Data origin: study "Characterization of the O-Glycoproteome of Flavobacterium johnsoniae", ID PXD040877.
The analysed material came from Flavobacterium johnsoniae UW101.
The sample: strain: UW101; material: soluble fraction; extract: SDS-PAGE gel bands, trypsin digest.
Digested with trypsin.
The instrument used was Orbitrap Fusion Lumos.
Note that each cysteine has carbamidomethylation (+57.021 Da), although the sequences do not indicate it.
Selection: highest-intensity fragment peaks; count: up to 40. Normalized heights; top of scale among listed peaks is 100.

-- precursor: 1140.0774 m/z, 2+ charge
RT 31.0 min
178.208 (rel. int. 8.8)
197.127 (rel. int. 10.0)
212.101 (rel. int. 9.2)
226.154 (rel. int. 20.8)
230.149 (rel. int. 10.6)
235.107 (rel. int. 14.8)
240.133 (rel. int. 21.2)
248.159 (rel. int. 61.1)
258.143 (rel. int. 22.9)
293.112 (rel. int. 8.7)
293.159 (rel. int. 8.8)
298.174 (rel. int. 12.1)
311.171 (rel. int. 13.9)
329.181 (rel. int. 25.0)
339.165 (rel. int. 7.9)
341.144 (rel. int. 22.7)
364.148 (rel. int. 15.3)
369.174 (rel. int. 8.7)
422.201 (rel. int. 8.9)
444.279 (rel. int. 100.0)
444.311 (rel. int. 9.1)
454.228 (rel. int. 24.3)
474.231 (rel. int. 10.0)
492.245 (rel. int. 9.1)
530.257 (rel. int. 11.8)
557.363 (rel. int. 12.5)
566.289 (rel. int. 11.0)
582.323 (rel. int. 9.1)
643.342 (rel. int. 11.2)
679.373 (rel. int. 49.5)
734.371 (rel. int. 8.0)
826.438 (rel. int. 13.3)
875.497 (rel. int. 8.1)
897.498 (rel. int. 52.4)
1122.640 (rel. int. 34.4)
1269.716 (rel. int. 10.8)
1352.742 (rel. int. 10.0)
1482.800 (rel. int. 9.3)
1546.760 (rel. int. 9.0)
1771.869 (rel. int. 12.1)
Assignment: EKAYEIEM[Oxidation]FPKPNELPVTK
Reliability: almost certain, 99%
Elemental formula: C104H163N23O32S
Monoisotopic mass: 2278.1555 Da
Error: -6.7 ppm
Backbone bonds with an ion: 10 of 18
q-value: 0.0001
Source protein: Zoocin A peptidase family M23 (Fjoh_0119, A5FNQ4)
Position in protein: 121-139
Organism: Flavobacterium johnsoniae
Stretches of unproven order: E1-K2, E5-I6, E7-M8, P10-K11, P12-E14, P16-V17, T18-K19
Peak identities:
- 197.127: internal PV
- 212.101: internal PN
- 226.154: internal PK
- 230.149: a2
- 235.107: internal AY
- 240.133: b2-18
- 248.159: y2
- 258.143: b2
- 293.112: internal YE
- 298.174: internal PVT
- 311.171: b3-18
- 329.181: b3
- 341.144: internal PNE
- 364.148: internal AYE
- 444.279: y4
- 454.228: internal PNEL
- 474.231: b4-18
- 492.245: b4
- 557.363: y5
- 566.289: internal PKPNE
- 679.373: internal PKPNEL
- 734.371: b6
- 897.498: y8
- 1122.640: y10
- 1269.716: y11
- 1352.742: y12-64